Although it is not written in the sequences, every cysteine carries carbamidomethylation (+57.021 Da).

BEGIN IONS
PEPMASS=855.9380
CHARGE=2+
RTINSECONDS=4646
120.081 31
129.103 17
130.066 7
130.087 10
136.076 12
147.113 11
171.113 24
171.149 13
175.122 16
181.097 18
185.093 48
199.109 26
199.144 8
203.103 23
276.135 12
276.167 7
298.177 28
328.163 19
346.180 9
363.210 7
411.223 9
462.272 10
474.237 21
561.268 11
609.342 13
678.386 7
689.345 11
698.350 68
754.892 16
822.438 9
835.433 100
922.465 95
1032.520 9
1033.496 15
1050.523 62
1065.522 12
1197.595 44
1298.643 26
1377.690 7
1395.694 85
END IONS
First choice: TTLPTFQSPEFSVTR [0.99]
Modifications: none | Formula: C77H119N19O25 | Share of listed intensity explained: 85% | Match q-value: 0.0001 | Taxon: Homo sapiens | Precursor neutral mass: 1709.861 Da
Fragment ions: 175.12: y1+, 276.17: y2+, 462.27: y4+, 609.34: y5+, 835.43: y7+, 922.47: y8+, 1050.52: y9+, 1197.60: y10+, 1298.64: y11+, 1395.69: y12+, 698.35: y12++, 754.89: y13++, 203.10: b2+, 1032.52: y9-H2O+, 1033.50: y9-NH3+, 1377.69: y12-H2O+, 689.35: y12-H2O++, 185.09: b2-H2O+, 298.18: b3-H2O+, 171.11: internal PT-CO, 181.10: internal PT-H2O, 199.11: internal PT, 276.14: internal FQ, 346.18: internal PTF, 474.24: internal PTFQ, 561.27: internal PTFQS, 120.08: immonium F

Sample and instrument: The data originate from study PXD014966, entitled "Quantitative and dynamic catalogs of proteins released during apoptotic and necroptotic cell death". Source organism: Homo sapiens. The sample: treatment: vehicle (DMSO); time: 7 h; method: label-free. The sample was digested using trypsin. Fragmentation type: HCD.